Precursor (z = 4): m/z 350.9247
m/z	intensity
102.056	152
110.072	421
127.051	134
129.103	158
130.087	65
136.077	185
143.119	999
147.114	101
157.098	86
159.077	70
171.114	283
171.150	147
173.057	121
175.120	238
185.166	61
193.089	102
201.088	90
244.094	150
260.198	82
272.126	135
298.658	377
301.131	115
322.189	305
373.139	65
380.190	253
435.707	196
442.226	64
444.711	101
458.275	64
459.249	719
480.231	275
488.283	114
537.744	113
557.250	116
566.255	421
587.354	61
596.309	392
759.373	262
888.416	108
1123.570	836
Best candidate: AVVGDAQ[+0.9840]YHHFR
Confidence: firm, 99%
Formula: C63H89N19O18 | Precursor mass error: +4.6 ppm | Share of listed intensity explained: 74% | Backbone bonds with an ion: 10 of 11 | Organism: Homo sapiens | Order taken from the database: A1-V2
Peak labels:
175.12 y1
322.19 y2
459.25 y3
596.31 y4
298.66 y4++
759.37 y5
380.19 y5++
888.42 y6
444.71 y6++
480.23 y7++
537.74 y8++
566.26 y9++
171.11 b2
557.25 y9-H2O++
143.12 a2
129.10 internal VG-CO
157.10 internal VG
173.06 internal GD
201.09 internal AQ[+0.9840]
244.09 internal GDA
272.13 internal VGD
301.13 internal YH
373.14 internal GDAQ[+0.9840]
110.07 immonium H
136.08 immonium Y

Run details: Source organism: Homo sapiens. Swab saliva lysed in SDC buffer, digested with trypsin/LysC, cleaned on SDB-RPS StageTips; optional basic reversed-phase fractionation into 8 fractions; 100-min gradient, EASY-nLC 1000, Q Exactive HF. Sample details: material: saliva; clinical group: healthy. The proteins were cleaved with trypsin. The spectra were recorded with HCD fragmentation.